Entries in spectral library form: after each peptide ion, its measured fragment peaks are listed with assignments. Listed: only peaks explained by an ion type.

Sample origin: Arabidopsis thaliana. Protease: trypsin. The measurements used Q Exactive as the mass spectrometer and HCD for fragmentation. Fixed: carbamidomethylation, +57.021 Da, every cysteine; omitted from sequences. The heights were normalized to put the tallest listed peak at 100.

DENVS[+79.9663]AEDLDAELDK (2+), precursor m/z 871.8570
186.124/20[internal NV-CO] 214.119/11[internal NV]
217.082/33[a2] 244.093/12[internal EN]
245.077/69[b2] 262.140/26[y2]
359.120/100[b3] 375.224/34[y3]
430.194/25[a4] 458.189/34[b4]
504.267/18[y4] 575.302/38[y5]
598.247/22[b6-H3PO4] 690.331/36[y6]
700.833/32[y13-H3PO4²⁺] 749.823/10[y13²⁺]
803.414/26[y7] 918.438/52[y8]
955.394/11[b9-H3PO4] 1047.484/61[y9]
1118.524/31[y10] 1187.544/86[y11-H3PO4]
1285.520/100[y11] 1384.599/14[y12]
Conf.: high, 99%

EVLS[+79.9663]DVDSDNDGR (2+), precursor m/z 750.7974
175.119/6[y1] 201.123/42[a2]
211.108/8[b2-H2O] 229.118/35[b2]
232.140/23[y2] 324.192/6[b3-H2O]
342.201/6[b3] 347.168/5[y3]
396.115/3[internal LS[+79.9663]D] 411.221/3[b4-H3PO4]
461.210/15[y4] 526.250/5[b5-H3PO4]
531.209/4[y10-H3PO4²⁺] 576.238/14[y5]
587.752/82[y11-H3PO4²⁺] 606.214/3[b5-H2O]
624.227/6[b5] 625.320/12[b6-H3PO4]
636.740/16[y11²⁺] 637.285/4[y12-H3PO4²⁺]
645.255/2[y6-H2O] 663.269/41[y6]
695.298/4[a6] 701.807/48[precursor-H3PO4²⁺]
723.290/3[b6] 740.340/2[b7-H3PO4]
741.788/3[precursor-H2O²⁺] 742.287/4[precursor-NH3²⁺]
760.281/5[y7-H2O] 761.269/4[y7-NH3]
778.296/100[y7] 838.316/3[b7]
859.350/2[y8-H2O] 877.364/30[y8]
992.391/18[y9] 1061.413/27[y10-H3PO4]
1141.374/2[y10-H2O] 1159.388/24[y10]
1174.496/36[y11-H3PO4] 1272.474/5[y11]
Conf.: high, 99%